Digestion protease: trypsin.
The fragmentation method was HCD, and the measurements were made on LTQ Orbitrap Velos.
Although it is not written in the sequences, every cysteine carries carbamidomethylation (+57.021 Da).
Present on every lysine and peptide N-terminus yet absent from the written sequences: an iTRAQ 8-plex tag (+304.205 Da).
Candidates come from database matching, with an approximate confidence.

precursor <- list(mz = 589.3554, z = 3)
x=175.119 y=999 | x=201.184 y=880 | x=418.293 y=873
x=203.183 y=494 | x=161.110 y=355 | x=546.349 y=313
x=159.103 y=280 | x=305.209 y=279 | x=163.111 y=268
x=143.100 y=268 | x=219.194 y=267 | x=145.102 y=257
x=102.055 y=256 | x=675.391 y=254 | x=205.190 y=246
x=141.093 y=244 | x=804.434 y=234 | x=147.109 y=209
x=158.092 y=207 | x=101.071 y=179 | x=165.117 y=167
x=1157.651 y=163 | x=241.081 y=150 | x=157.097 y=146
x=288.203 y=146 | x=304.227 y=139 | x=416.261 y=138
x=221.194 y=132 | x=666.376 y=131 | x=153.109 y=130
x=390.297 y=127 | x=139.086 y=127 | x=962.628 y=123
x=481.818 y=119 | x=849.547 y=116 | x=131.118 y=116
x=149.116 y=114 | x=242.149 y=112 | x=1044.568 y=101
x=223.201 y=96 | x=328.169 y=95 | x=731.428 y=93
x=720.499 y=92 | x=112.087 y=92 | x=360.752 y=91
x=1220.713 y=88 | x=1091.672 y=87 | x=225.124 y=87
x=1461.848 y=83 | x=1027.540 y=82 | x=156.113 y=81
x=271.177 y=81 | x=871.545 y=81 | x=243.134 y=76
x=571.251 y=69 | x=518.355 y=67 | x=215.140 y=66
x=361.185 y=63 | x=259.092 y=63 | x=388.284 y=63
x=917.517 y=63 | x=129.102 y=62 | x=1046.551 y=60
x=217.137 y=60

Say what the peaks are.
m/z 175.12: y1+ +R
m/z 288.20: y2+ +L
m/z 720.50: y3+ +K
m/z 360.75: y3++
m/z 849.55: y4+ +E
m/z 962.63: y5+ +L
m/z 481.82: y5++
m/z 1091.67: y6+ +E
m/z 1220.71: y7+ +E
m/z 418.29: b1+ +L
m/z 546.35: b2+ +Q
m/z 675.39: b3+ +E
m/z 804.43: b4+ +E
m/z 917.52: b5+ +L
m/z 1046.55: b6+ +E
m/z 158.09: y1-NH3+
m/z 271.18: y2-NH3+
m/z 416.26: y4-H2O++
m/z 666.38: y8-NH3++
m/z 1461.85: b7-NH3+
m/z 731.43: b7-NH3++
m/z 390.30: a1+
m/z 518.36: a2+
m/z 101.07: immonium Q
m/z 102.06: immonium E
m/z 112.09: immonium R-NH3
m/z 305.21: cleaved tag

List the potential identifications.
LQEELEKLR
Confidence: 99%
Runners-up: n/a

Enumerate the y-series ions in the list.
y1, y2, y3, y4, y5, y6 and y7.

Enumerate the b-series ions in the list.
b1, b2, b3, b4, b5 and b6.

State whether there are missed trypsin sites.
Number missed: 1, directly after K7.